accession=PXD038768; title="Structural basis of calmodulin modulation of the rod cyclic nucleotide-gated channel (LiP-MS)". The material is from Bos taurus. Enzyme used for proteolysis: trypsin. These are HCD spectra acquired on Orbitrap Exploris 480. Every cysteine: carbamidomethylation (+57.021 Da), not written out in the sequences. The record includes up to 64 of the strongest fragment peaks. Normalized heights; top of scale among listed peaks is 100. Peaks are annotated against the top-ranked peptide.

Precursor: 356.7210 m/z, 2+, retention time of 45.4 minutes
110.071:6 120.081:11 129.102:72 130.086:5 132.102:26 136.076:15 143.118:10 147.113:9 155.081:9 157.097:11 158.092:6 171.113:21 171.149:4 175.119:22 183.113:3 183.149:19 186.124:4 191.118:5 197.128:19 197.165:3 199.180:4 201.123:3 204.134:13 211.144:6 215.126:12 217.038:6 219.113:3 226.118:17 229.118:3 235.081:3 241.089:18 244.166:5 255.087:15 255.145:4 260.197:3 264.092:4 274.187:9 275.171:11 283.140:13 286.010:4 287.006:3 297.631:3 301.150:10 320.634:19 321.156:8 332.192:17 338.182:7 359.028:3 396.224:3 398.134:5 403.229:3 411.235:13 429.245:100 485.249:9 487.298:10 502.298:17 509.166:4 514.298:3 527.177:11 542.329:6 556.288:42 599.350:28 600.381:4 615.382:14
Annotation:
147.113  y1
204.134  y2
275.171  y3
332.192  y4
429.245  y5
215.126  y5^2
542.329  y6
599.350  y7
171.113  b2
129.102  y1-H2O
130.086  y1-NH3
186.124  y2-H2O
143.118  a2
226.118  internal PGA
283.140  internal PGAG
Sequence: IGLPGAGK
Certainty: confident
Modified residues: none
Precursor mass error: -0.7 ppm
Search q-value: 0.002
From protein: Heterogeneous nuclear ribonucleoprotein U (HNRNPU, A2VDN7)
Protein's organism: Bos taurus
Peptide ends: one end was not made by the enzyme